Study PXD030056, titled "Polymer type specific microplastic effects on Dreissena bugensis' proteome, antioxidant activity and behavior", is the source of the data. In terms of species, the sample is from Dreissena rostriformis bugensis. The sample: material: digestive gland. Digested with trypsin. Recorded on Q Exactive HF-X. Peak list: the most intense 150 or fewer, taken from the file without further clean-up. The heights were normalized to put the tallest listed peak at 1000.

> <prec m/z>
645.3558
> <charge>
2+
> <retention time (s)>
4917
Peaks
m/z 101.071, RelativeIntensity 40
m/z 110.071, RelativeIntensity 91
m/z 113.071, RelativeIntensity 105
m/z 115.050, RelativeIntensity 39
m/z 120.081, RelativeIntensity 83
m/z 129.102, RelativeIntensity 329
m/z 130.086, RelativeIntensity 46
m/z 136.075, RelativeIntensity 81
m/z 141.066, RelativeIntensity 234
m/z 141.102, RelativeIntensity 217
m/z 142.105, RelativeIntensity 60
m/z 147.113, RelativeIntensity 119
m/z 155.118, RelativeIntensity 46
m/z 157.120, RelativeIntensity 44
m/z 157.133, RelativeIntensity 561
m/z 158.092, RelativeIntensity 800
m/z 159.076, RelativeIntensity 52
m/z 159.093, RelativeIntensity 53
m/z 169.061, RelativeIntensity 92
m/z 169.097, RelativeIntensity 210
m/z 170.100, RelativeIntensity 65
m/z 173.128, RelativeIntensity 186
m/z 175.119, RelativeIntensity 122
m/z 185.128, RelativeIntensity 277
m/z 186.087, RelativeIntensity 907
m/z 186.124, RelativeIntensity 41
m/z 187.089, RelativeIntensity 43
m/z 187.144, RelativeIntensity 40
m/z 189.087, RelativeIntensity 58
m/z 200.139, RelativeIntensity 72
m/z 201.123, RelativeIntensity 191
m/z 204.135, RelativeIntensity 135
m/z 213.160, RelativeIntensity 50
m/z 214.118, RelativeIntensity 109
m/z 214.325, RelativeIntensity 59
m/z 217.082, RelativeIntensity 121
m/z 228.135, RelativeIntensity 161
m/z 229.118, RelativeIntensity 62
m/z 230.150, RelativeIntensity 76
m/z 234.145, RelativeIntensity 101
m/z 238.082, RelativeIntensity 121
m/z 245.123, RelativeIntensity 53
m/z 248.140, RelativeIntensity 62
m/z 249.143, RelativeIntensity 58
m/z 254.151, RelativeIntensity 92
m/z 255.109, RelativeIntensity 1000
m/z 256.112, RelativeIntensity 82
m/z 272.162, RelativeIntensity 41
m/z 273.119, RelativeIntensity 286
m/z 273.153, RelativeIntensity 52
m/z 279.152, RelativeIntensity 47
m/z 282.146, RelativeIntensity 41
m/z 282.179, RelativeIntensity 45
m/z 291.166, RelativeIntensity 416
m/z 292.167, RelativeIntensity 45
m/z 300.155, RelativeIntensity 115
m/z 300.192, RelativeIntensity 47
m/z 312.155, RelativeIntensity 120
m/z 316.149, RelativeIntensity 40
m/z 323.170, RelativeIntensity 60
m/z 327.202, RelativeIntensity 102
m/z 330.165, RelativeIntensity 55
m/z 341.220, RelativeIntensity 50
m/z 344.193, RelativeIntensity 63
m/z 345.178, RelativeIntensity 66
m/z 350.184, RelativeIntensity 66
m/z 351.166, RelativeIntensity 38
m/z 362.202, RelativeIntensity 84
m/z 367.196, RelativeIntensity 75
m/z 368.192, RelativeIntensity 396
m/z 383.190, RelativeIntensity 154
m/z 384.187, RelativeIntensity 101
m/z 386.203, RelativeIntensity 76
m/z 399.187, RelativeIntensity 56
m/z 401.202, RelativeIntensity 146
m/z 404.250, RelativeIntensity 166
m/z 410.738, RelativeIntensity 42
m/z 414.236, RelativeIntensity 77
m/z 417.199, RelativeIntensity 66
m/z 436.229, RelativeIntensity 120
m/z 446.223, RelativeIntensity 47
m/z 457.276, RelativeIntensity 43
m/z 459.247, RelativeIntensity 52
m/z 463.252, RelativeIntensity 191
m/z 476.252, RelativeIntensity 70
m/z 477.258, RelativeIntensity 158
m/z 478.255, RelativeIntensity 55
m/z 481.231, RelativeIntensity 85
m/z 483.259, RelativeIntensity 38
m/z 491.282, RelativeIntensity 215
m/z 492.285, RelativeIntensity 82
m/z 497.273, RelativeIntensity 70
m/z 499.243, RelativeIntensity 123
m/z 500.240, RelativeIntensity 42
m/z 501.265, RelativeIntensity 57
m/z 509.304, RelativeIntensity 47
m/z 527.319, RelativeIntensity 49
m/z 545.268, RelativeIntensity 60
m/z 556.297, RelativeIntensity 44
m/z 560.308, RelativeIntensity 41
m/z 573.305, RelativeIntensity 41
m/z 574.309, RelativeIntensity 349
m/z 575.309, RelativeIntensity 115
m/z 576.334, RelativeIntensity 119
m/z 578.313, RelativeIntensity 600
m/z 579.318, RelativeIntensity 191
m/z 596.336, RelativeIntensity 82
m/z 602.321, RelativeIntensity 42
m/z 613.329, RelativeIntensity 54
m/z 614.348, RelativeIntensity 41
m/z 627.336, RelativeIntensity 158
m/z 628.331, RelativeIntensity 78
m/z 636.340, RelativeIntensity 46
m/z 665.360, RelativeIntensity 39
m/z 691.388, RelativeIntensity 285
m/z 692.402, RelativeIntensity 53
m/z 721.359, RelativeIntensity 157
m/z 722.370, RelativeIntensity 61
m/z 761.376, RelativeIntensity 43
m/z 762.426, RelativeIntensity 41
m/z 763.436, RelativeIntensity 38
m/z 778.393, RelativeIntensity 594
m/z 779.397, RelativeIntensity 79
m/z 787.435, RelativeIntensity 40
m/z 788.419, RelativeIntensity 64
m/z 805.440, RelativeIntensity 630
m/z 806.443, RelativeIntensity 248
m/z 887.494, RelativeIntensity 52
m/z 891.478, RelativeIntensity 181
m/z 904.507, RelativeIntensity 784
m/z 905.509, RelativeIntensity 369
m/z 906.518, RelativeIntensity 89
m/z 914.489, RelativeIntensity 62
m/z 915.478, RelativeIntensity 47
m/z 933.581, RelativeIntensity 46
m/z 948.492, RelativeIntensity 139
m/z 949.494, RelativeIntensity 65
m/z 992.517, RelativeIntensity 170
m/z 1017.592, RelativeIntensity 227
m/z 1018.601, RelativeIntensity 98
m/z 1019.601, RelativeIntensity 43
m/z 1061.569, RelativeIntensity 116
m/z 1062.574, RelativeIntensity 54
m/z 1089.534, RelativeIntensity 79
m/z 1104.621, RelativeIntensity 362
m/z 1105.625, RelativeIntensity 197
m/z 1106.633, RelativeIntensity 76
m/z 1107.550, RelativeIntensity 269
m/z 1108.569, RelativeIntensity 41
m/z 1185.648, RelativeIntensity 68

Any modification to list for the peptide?
No, nothing to report.

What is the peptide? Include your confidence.
NASIVNISSISGK
Estimated probability: 99%
Alternative assignments: -

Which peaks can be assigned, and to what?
[(129.10, "y1-H2O"), (130.09, "y1-NH3"), (141.07, "internal-AS-H2O"), (147.11, "y1"), (158.09, "a2"), (159.08, "internal-AS"), (169.06, "b2-NH3"), (173.13, "internal-SI-CO"), (186.09, "b2"), (186.12, "y2-H2O"), (187.09, "b2 M+1"), (200.14, "internal-NI-CO"), (201.12, "internal-SI"), (204.14, "y2"), (213.16, "internal-IV"), (214.12, "internal-VN"), (228.14, "internal-NI"), (245.12, "a3"), (254.15, "internal-ASI-H2O"), (255.11, "b3-H2O"), (256.11, "b3-H2O M+1"), (272.16, "internal-ASI"), (273.12, "b3"), (273.15, "y3-H2O"), (282.18, "internal-SIV-H2O"), (291.17, "y3"), (292.17, "y3 M+1"), (300.19, "internal-SIV"), (327.20, "internal-IVN"), (345.18, "internal-SISG"), (368.19, "b4-H2O"), (386.20, "b4"), (404.25, "y4"), (414.24, "internal-SIVN"), (491.28, "y5"), (492.29, "y5 M+1"), (509.30, "y10²⁺"), (560.31, "y6-H2O"), (578.31, "y6"), (579.32, "y6 M+1"), (787.44, "y8-H2O"), (788.42, "y8-NH3"), (805.44, "y8"), (806.44, "y8 M+1"), (904.51, "y9"), (905.51, "y9 M+1"), (906.52, "y9 M+2"), (1017.59, "y10"), (1018.60, "y10 M+1"), (1019.60, "y10 M+2"), (1104.62, "y11"), (1105.63, "y11 M+1"), (1106.63, "y11 M+2")]
Apparently also in the isolation window: ALDTISDLTQSK, 2+, precursor 646.34. Ions: b2 185.13, y2 234.15, b3 300.16, y3 362.20, b4 401.20, y4 463.25, y5 576.33, y7 778.39, y8 891.48, y10 1107.55